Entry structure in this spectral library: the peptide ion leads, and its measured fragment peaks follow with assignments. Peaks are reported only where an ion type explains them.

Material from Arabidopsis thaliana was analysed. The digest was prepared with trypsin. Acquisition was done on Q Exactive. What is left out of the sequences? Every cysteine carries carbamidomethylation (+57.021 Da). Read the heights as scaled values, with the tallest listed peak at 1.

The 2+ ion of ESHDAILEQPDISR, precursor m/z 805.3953
MZ 175.118 INT 0.217 (y1)
MZ 213.086 INT 0.051 (int(PD))
MZ 225.098 INT 0.114 (int(SH))
MZ 253.093 INT 0.328 (int(HD))
MZ 262.151 INT 0.024 (y2)
MZ 324.130 INT 0.145 (int(HDA))
MZ 336.130 INT 0.252 (b3-18)
MZ 340.124 INT 0.023 (int(SHD))
MZ 354.139 INT 0.138 (b3)
MZ 375.235 INT 0.465 (y3)
MZ 411.162 INT 0.053 (int(SHDA))
MZ 437.213 INT 0.051 (int(HDAI))
MZ 451.155 INT 0.499 (b4-18)
MZ 469.167 INT 0.357 (b4)
MZ 512.213 INT 0.086 (a5)
MZ 522.193 INT 0.451 (b5-18)
MZ 540.205 INT 0.558 (b5)
MZ 570.287 INT 0.102 (y5-17)
MZ 587.315 INT 0.447 (y5)
MZ 625.292 INT 0.045 (a6)
MZ 635.280 INT 0.116 (b6-18)
MZ 653.288 INT 0.181 (b6)
MZ 697.356 INT 0.078 (y12^2)
MZ 698.353 INT 0.092 (y6-17)
MZ 715.373 INT 0.355 (y6)
MZ 844.414 INT 0.444 (y7)
MZ 957.499 INT 1.000 (y8)
MZ 1070.585 INT 0.485 (y9)
MZ 1141.620 INT 0.451 (y10)
MZ 1256.652 INT 0.538 (y11)
Reliability: 0.99

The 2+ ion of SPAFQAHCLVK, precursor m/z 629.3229
MZ 101.071 INT 0.108 (Imm-Q)
MZ 110.071 INT 0.573 (Imm-H)
MZ 120.081 INT 0.627 (Imm-F)
MZ 129.102 INT 1.000 (y1-18)
MZ 130.086 INT 0.489 (y1-17)
MZ 133.042 INT 0.043 (Imm-C(cam))
MZ 141.102 INT 0.239 (int(PA-28))
MZ 147.113 INT 0.584 (y1)
MZ 157.097 INT 0.720 (a2)
MZ 169.097 INT 0.270 (int(PA))
MZ 185.092 INT 0.855 (b2)
MZ 238.117 INT 0.083 (b3-18)
MZ 246.181 INT 0.089 (y2)
MZ 256.129 INT 0.609 (b3)
MZ 347.172 INT 0.070 (int(AFQ))
MZ 369.134 INT 0.048 (int(AHC))
MZ 510.246 INT 0.046 (int(HCLV))
MZ 519.297 INT 0.152 (y4)
MZ 656.356 INT 0.122 (y5)
MZ 727.389 INT 0.310 (y6)
MZ 838.427 INT 0.129 (y7-17)
MZ 1002.509 INT 0.139 (y8)
MZ 1073.558 INT 0.115 (y9)
Reliability: 0.99

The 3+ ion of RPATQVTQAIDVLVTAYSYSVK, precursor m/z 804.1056
MZ 173.128 INT 0.281 (int(VT-28))
MZ 183.113 INT 0.038 (int(VT-18))
MZ 187.108 INT 0.037 (int(SV))
MZ 201.123 INT 0.283 (int(VT))
MZ 270.145 INT 0.081 (int(PAT))
MZ 300.154 INT 0.076 (int(AID))
MZ 333.215 INT 0.151 (y3)
MZ 368.710 INT 0.154 (b7-18^2)
MZ 432.738 INT 0.156 (b8-18^2)
MZ 441.744 INT 0.105 (b8^2)
MZ 477.263 INT 0.618 (b9^2)
MZ 496.280 INT 0.149 (y4)
MZ 554.310 INT 0.244 (b5)
MZ 583.308 INT 0.269 (y5)
MZ 591.318 INT 0.419 (b11^2)
MZ 625.379 INT 0.081 (a6)
MZ 653.375 INT 0.475 (b6)
MZ 736.422 INT 0.073 (b7-18)
MZ 746.375 INT 0.334 (y6)
MZ 754.426 INT 0.234 (b7)
MZ 817.413 INT 0.329 (y7)
MZ 882.487 INT 0.405 (b8)
MZ 918.460 INT 0.625 (y8)
MZ 925.529 INT 0.202 (a9)
MZ 953.520 INT 0.713 (b9)
MZ 1017.533 INT 0.409 (y9)
MZ 1130.617 INT 0.164 (y10)
MZ 1181.635 INT 1.000 (b11)
MZ 1280.706 INT 0.161 (b12)
MZ 1344.728 INT 0.036 (y12)
Reliability: 0.99